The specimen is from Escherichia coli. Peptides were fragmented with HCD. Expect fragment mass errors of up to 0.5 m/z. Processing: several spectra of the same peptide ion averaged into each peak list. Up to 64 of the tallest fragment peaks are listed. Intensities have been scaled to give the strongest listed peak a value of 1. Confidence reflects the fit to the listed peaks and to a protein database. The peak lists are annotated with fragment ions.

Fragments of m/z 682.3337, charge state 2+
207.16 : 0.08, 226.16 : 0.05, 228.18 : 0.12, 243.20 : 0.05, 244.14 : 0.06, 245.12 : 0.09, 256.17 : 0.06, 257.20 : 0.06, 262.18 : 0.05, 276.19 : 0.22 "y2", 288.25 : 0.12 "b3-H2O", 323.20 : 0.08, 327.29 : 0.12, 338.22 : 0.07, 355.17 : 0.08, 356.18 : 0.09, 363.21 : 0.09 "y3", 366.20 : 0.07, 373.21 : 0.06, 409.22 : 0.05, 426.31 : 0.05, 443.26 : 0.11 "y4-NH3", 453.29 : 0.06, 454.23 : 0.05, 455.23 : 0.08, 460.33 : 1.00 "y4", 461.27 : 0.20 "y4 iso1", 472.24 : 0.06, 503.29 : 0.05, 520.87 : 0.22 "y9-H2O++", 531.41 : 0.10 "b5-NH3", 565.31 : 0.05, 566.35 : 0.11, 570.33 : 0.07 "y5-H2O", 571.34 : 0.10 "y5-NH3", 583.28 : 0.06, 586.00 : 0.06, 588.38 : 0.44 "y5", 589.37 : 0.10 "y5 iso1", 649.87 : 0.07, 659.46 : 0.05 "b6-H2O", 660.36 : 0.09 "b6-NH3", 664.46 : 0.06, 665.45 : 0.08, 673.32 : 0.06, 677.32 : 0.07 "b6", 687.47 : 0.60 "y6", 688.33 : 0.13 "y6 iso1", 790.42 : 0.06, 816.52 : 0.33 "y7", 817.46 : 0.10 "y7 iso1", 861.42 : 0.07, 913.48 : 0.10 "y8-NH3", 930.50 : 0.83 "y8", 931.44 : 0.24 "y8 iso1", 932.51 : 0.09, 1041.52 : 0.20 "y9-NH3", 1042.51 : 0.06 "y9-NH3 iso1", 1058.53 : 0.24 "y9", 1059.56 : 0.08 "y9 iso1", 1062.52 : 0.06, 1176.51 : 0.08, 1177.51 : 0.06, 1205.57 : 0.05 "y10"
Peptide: ASFQNEVQPSTR
Chance of being right: 99%
PTMs: none
Elemental formula: C57H90N18O21
Theoretical neutral mass: 1362.6528 Da
Explained intensity: 70%
Cleavages seen: 9 of 11
Source protein: Tryptophan biosynthesis protein TrpCF (trpC, P00909)
Residues: 27-38
Protein's organism: Escherichia coli